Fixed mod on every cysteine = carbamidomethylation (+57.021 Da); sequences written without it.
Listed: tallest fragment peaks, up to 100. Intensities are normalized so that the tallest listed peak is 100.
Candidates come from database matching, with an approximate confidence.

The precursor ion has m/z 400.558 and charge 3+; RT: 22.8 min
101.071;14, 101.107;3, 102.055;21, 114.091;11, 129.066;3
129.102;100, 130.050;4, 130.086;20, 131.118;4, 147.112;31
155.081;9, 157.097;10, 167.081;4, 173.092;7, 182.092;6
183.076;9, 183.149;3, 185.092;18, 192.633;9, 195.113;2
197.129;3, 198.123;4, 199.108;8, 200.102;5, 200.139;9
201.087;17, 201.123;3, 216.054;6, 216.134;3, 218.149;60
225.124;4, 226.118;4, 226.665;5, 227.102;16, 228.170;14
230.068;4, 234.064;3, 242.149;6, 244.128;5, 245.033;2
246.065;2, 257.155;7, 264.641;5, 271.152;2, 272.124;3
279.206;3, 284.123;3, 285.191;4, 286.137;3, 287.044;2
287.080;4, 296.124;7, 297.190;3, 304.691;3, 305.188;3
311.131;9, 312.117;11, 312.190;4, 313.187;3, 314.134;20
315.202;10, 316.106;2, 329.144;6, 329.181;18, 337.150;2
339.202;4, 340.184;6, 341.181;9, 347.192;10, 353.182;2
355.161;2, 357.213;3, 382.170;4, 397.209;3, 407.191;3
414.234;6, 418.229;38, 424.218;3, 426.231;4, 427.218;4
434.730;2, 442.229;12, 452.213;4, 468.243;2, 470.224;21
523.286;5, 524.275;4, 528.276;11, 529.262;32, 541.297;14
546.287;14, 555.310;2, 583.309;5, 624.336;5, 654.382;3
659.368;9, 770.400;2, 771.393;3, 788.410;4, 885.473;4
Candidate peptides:
- VKSPELQAEAK [99%]
Chemical formula: C52H90N14O18; Theoretical neutral mass: 1198.6558 Da; Explained intensity: 61%; Backbone bonds with an ion: 9 of 10; From protein: Apolipoprotein A-II (APOA2, P02652); Location: 52-62; Neutral mass: 1198.652 Da; Stretches of unproven order: V1-K2
What each peak is: y(1)-H2O at 129.102, y(2) at 218.149, y(4) at 418.229, y(5)-NH3 at 529.262, y(1) at 147.112, immonium E at 102.055, internal SPE at 314.134, y(1)-NH3 at 130.086, y(3)-H2O at 329.181, b(2) at 228.170, immonium Q at 101.071, b(5) at 541.297, y(5) at 546.287, internal KSPE at 442.229, y(5)-H2O at 528.276, y(3) at 347.192, b(3) at 315.202, y(6) at 659.368, y(2)-H2O at 200.139, internal SPE-H2O at 296.124, internal QAE at 329.144, internal PEL at 340.184, b(5)-H2O at 523.286, y(5)-H2O^2 at 264.641, internal SPEL at 427.218, b(5)-NH3 at 524.275, y(7) at 788.410, y(8) at 885.473, immonium K at 101.107, internal KSP at 313.187, b(3)-H2O at 297.190, b(6) at 654.382, y(2)-NH3 at 201.123, internal AEA at 272.124, y(7)-NH3 at 771.393, y(7)-H2O at 770.400, internal PELQ at 468.243, b(5)^2 at 271.152

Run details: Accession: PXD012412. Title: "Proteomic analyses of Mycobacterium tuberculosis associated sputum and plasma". The study covers Mycobacterium tuberculosis and Homo sapiens. Enzyme used for proteolysis: trypsin. MS instrument: Q Exactive | fragmentation: HCD.